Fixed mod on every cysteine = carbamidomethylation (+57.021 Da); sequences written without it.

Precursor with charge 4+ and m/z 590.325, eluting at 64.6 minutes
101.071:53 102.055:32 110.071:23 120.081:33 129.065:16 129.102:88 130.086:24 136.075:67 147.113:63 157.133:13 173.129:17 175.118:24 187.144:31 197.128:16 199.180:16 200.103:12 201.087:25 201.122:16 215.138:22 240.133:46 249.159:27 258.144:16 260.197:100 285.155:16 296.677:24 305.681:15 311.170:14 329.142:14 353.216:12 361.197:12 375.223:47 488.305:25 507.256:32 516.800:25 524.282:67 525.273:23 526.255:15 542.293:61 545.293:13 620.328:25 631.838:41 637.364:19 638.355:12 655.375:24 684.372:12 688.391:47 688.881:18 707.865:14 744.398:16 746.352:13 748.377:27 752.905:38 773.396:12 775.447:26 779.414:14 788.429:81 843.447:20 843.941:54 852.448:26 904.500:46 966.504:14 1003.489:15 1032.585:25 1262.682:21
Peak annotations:
| m/z | ion |
|---|---|
| 147.113 | y1+ |
| 260.197 | y2+ |
| 375.223 | y3+ |
| 488.305 | y4+ |
| 775.447 | y7+ |
| 904.500 | y8+ |
| 1032.585 | y9+ |
| 516.800 | y9++ |
| 1262.682 | y11+ |
| 631.838 | y11++ |
| 688.391 | y12++ |
| 752.905 | y13++ |
| 788.429 | y14++ |
| 852.448 | y15++ |
| 258.144 | b2+ |
| 542.293 | b5+ |
| 655.375 | b6+ |
| 129.102 | y1-H2O+ |
| 130.086 | y1-NH3+ |
| 744.398 | y13-NH3++ |
| 779.414 | y14-H2O++ |
| 843.447 | y15-H2O++ |
| 843.941 | y15-NH3++ |
| 240.133 | b2-H2O+ |
| 524.282 | b5-H2O+ |
| 525.273 | b5-NH3+ |
| 637.364 | b6-H2O+ |
| 638.355 | b6-NH3+ |
| 966.504 | b9-NH3+ |
| 102.055 | a1+ |
| 173.129 | internal SL-CO |
| 187.144 | internal LT-CO |
| 197.128 | internal LT-H2O |
| 200.103 | internal QA |
| 201.087 | internal AE |
| 201.122 | internal SL |
| 215.138 | internal LT |
| 285.155 | internal VNA |
| 329.142 | internal QAE |
| 101.071 | imm. Q |
| 688.881 | y12++ M+1 |
Sequence: EKVNALQAELTEKESSLIDLK (confidence 99%)
Modifications: none; Share of listed intensity explained: 74%; Backbone bonds with an ion: 14 of 20; Precursor neutral mass: 2357.271 Da; Order not fixed by the main ion series: E1-K2, V3-A5, T11-E12, S15-L17

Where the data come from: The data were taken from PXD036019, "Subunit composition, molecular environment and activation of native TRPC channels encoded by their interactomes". Species listed for the study: Mus musculus and Rattus norvegicus. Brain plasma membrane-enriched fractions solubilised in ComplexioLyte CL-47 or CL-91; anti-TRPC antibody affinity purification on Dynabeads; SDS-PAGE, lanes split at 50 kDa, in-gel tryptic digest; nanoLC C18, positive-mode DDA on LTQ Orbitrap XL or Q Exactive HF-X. Proteolysis: trypsin.